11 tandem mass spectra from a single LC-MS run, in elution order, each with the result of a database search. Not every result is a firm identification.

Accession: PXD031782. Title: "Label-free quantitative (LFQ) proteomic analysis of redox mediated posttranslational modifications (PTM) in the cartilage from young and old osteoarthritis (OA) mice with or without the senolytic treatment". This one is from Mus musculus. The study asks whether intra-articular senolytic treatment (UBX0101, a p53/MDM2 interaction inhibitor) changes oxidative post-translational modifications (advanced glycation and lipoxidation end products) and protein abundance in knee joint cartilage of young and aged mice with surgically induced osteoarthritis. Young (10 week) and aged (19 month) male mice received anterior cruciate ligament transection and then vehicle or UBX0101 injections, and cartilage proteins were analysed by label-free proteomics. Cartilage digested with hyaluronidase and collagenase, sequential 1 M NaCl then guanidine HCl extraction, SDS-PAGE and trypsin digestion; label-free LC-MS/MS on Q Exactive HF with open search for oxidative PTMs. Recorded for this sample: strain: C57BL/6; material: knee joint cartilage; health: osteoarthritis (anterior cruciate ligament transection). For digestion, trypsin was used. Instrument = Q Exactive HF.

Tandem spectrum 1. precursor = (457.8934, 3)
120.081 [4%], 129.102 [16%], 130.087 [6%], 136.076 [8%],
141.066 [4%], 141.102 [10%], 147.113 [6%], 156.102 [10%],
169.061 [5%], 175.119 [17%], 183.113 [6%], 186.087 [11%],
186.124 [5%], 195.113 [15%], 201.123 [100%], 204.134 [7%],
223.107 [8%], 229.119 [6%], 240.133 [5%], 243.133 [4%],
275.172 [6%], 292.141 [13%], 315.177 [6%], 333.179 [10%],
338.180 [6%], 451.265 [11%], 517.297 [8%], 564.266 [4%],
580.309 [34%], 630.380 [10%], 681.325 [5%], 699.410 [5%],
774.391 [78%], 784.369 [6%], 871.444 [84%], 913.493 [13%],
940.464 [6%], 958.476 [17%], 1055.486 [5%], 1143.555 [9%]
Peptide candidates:
1) DIANSPH(cam)ELYR, 75%
Peak identities: 201.12 a2+ | 871.44 y6+ | 774.39 y5+ | 580.31 y4+ | 175.12 y1+ | 958.48 y7+ | 292.14 int. PH(cam) | 186.09 int. AN | 451.27 y3+ | 1143.56 y9+ | 136.08 Imm-Y | 940.46 y7-H2O+ | 338.18 y2+ | 229.12 b2+ | 1055.49 y8-NH3+ | 243.13 int. EL

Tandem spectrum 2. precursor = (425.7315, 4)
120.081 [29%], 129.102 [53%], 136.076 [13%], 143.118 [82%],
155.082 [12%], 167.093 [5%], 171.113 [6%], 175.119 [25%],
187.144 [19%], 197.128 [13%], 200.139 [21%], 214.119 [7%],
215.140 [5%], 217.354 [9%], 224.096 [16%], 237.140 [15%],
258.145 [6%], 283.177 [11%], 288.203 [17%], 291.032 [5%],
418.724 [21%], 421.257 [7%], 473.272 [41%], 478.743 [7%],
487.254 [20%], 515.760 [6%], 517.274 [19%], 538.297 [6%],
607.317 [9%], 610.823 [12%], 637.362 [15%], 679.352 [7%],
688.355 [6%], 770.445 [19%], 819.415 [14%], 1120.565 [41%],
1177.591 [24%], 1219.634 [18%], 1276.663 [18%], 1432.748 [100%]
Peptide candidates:
1) (cam)-LPGGVVFHYRPGSTR, 70%
Peak identities: 1432.75 y13+ | 143.12 a1+ | 1120.57 y9+ | 120.08 Imm-F | 175.12 y1+ | 418.72 y7++ | 487.25 y8++ | 517.27 y5+ | 1219.63 y10+ | 819.42 y7-NH3+ | 136.08 Imm-Y | 155.08 int. PG | 478.74 y8-NH3++ | 214.12 int. GGV | 171.11 b1+

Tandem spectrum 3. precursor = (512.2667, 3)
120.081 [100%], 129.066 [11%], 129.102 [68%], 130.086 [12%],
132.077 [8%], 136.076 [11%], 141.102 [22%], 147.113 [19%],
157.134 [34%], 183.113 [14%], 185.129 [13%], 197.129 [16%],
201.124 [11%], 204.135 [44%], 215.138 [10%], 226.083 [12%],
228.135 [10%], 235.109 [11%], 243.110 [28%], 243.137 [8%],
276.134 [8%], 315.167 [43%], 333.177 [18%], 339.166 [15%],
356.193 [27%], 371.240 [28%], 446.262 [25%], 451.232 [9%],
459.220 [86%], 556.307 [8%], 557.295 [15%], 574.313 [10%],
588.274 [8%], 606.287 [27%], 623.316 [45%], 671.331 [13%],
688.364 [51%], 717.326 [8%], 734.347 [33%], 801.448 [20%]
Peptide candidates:
1) (cam)-KGTDFQLNQLEGK, 70%
Peak identities: 120.08 Imm-F | 459.22 b4+ | 129.10 y1-H2O+ | 688.36 y6+ | 204.14 y2+ | 315.17 y3-H2O+ | 734.35 b6+ | 243.11 int. NQ | 606.29 b5+ | 356.19 int. QLN | 446.26 y4+ | 801.45 y7+ | 147.11 y1+ | 333.18 y3+ | 557.30 y5-NH3+ | 671.33 y6-NH3+ | 130.09 y1-NH3+ | 228.14 int. LN | 717.33 b6-NH3+ | 588.27 b5-H2O+ | 556.31 y5-H2O+ | 276.13 int. FQ

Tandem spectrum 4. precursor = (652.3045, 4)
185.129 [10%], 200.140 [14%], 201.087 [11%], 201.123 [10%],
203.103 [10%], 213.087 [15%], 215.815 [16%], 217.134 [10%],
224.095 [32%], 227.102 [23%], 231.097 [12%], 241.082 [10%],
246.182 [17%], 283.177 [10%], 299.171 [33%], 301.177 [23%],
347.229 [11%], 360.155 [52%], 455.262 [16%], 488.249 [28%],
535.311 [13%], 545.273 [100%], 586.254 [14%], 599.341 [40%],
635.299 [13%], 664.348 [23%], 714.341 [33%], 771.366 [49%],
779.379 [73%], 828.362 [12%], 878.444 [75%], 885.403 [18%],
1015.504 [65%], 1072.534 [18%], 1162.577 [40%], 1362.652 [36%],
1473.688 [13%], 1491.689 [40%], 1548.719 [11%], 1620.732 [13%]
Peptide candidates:
1) (cam)-KPFDPENTEEAEFHVDESTTVK, 70%
Peak identities: 545.27 b4+ | 878.44 y8+ | 779.38 y7+ | 1015.50 y9+ | 360.16 int. PFD | 771.37 b6+ | 1162.58 y10+ | 1491.69 y13+ | 1362.65 y12+ | 664.35 y6+ | 227.10 int. PE | 885.40 b7+ | 246.18 y2+ | 213.09 int. DP | 586.25 int. PFDPE | 1473.69 y13-H2O+ | 535.31 y5+ | 1620.73 y14+ | 231.10 int. TE | 347.23 y3+ | 201.09 int. EA | 203.10 int. TT | 201.12 int. TV | 283.18 b2+

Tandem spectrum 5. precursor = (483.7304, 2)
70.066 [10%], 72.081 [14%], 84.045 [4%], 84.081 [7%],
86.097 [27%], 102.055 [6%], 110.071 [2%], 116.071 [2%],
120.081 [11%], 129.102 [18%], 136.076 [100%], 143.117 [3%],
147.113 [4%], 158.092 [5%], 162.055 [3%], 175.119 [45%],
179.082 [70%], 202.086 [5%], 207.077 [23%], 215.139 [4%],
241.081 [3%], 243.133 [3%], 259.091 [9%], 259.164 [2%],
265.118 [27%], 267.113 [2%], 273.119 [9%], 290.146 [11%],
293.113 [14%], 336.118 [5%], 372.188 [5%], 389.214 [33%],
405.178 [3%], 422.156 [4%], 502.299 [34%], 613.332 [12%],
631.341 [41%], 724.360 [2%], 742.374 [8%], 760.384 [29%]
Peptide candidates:
1) (carb)-YEEIVDR, 85%
Peak identities: 136.08 Imm-Y | 179.08 a1+ | 175.12 y1+ | 631.34 y5+ | 502.30 y4+ | 389.21 y3+ | 760.38 y6+ | 86.10 Imm-L/I | 207.08 b1+ | 72.08 Imm-V | 613.33 y5-H2O+ | 290.15 y2+ | 259.09 int. EE | 273.12 y2-NH3+ | 742.37 y6-H2O+ | 102.06 Imm-E | 336.12 b2+ | 372.19 y3-NH3+ | 158.09 y1-NH3+ | 84.05 Imm-E-H2O | 215.14 int. EI-CO | 243.13 int. EI | 241.08 int. EE-H2O

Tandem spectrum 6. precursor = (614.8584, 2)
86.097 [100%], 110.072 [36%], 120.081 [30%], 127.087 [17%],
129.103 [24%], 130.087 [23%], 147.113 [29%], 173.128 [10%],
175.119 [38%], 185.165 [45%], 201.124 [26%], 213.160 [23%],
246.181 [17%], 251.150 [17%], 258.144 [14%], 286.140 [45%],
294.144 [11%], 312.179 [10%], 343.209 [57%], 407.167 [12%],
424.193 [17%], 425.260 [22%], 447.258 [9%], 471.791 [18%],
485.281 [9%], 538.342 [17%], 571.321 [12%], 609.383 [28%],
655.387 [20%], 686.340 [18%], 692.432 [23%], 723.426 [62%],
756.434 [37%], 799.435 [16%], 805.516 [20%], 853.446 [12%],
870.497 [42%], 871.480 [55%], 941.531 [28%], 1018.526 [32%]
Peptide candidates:
1) (carb)-DKHLFSVLVK, 70%
Peak identities: 86.10 Imm-L/I | 110.07 Imm-H | 120.08 Imm-F | 147.11 y1+ | 129.10 y1-H2O+ | 692.43 y6+ | 130.09 y1-NH3+ | 805.52 y7+ | 471.79 y8++ | 246.18 y2+ | 424.19 b3+ | 407.17 b3-NH3+ | 447.26 int. LFSV

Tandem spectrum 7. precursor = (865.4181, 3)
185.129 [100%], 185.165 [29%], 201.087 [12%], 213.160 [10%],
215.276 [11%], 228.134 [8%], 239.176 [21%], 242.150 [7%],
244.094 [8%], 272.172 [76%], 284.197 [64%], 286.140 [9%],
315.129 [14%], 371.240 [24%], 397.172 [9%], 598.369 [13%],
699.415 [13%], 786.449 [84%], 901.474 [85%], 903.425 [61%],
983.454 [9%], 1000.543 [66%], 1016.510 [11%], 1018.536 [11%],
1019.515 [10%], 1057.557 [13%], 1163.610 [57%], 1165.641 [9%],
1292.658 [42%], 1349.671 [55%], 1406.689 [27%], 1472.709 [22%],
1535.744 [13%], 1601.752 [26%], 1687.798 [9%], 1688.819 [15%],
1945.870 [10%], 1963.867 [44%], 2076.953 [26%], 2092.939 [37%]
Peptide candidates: not identified

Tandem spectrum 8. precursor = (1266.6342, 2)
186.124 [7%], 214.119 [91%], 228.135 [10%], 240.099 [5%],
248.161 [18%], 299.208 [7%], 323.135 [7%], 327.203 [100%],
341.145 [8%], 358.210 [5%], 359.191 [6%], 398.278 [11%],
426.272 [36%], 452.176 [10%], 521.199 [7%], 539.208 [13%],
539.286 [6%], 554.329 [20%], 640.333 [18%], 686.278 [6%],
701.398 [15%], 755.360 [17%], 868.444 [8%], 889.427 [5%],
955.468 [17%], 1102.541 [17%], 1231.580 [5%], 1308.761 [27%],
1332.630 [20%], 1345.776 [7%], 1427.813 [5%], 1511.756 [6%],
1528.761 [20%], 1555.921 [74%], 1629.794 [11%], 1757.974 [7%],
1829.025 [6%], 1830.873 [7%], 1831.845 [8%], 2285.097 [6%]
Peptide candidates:
1) (cam)-VGLVQFSDTPVTEFSLDTYQTK, 75%
Peak identities: 327.20 b3+ | 214.12 b2+ | 426.27 b4+ | 1332.63 y11+ | 1528.76 y13+ | 554.33 b5+ | 640.33 y5+ | 248.16 y2+ | 1102.54 y9+ | 955.47 y8+ | 755.36 y6+ | 701.40 b6+ | 1629.79 y14+ | 398.28 a4+ | 228.14 int. VQ | 868.44 y7+ | 1831.85 y16+ | 299.21 a3+ | 186.12 a2+ | 2285.10 b20+ | 539.29 y4+ | 359.19 y3-NH3+ | 1231.58 y10+ | 358.21 y3-H2O+

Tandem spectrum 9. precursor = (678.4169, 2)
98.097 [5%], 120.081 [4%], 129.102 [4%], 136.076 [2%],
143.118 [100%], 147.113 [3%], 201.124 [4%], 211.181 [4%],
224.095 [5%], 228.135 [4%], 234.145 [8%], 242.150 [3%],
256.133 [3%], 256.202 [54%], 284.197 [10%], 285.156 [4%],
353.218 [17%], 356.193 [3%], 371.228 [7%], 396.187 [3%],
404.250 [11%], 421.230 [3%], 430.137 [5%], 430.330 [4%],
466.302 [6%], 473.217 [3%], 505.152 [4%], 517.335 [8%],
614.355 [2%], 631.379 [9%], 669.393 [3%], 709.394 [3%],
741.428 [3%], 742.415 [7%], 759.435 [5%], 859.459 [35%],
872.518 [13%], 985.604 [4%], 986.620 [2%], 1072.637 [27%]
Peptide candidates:
1) (cam)-ILSLLQNLGISK, 70%
Peak identities: 143.12 a1+ | 256.20 a2+ | 1072.64 y10+ | 353.22 b3-H2O+ | 872.52 y8+ | 404.25 y4+ | 284.20 b2+ | 631.38 y6+ | 517.34 y5+ | 234.15 y2+ | 371.23 b3+ | 742.42 y7-NH3+ | 466.30 b4-H2O+ | 759.44 y7+ | 129.10 y1-H2O+ | 201.12 int. LS | 228.14 int. NL | 985.60 y9+ | 285.16 int. NLG | 356.19 int. LQN | 147.11 y1+ | 242.15 int. LQ | 741.43 y7-H2O+ | 614.36 y6-NH3+

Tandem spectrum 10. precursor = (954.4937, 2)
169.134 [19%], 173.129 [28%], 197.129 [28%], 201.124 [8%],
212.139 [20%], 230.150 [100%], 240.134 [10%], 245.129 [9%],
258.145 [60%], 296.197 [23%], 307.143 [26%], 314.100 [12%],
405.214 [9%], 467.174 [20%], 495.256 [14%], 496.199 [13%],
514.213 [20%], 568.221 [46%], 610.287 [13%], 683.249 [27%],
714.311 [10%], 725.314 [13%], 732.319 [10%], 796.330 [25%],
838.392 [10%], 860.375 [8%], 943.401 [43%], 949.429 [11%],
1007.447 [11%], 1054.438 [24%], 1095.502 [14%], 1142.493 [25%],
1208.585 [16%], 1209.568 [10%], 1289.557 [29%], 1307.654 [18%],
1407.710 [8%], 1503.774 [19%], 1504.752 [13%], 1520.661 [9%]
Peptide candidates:
1) (cam)-SLFPVVLEQLDDYNAK, 70%
Peak identities: 230.15 a2+ | 258.15 b2+ | 296.20 int. PVV | 1503.77 y13+ | 1307.65 y11+ | 1208.59 y10+ | 495.26 y4+ | 1095.50 y9+ | 725.31 y6+ | 610.29 y5+ | 949.43 y8-NH3+ | 838.39 y7+ | 240.13 b2-H2O+ | 405.21 b3+ | 201.12 y2-NH3+

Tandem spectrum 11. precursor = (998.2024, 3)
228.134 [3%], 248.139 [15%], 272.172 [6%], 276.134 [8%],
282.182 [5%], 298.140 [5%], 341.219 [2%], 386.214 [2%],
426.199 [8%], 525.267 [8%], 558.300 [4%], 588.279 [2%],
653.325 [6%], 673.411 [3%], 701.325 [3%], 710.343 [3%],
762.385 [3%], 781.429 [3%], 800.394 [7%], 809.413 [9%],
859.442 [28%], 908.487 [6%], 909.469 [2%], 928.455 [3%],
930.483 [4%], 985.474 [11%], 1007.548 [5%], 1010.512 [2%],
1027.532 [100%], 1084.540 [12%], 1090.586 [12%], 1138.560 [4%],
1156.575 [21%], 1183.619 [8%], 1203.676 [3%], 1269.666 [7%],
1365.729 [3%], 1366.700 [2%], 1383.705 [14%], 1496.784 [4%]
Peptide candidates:
1) (cam)-FAPAEQVQGVVVTLLNLEPAPGFTANPR, 70%
Peak identities: 1027.53 y10+ | 859.44 y8+ | 1156.58 y11+ | 248.14 a2+ | 1084.54 b10+ | 985.47 b9+ | 426.20 int. PAEQ | 525.27 int. PAEQV | 1183.62 b11+ | 276.13 b2+ | 1269.67 y12+ | 800.39 b7+ | 272.17 y2+ | 653.33 int. PAEQVQ | 298.14 int. PAE | 1138.56 y11-H2O+ | 558.30 y5+ | 930.48 y9+ | 228.13 int. QV | 701.33 b6+ | 762.39 y7+ | 928.46 b8+ | 1010.51 y10-NH3+ | 386.21 y3+ | 341.22 int. LLN | 588.28 int. PGFTAN | 1366.70 b13-NH3+